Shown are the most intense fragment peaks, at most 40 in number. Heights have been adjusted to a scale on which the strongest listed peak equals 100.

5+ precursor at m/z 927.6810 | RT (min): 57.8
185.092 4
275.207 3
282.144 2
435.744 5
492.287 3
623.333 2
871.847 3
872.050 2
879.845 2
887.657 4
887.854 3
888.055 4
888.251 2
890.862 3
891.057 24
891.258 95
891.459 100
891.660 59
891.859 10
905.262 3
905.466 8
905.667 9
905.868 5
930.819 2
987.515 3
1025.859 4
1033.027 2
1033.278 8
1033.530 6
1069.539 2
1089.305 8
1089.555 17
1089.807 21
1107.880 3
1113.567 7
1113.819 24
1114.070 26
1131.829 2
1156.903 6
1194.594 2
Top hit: [Acetyl]-AAPPQPVTHLIFDMDGLLLDTERLYSVVFQEIC[Carbamidomethyl]NRYDKK
Est. probability: 60%
Measured neutral mass: 4633.369 Da
Ion assignments: 275.21 y2, 890.86 y37⁵⁺, 185.09 b2, 282.14 b3

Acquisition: The sample was taken from Homo sapiens. Recorded for this sample: clinical group: histologically normal; time: fetal; material: ovary; extract: basic reversed-phase peptide fractionation; method: basic reversed-phase fractionation, LTQ Orbitrap Velos; fraction: 03. Proteolysis was carried out with trypsin. Fragmentation | HCD.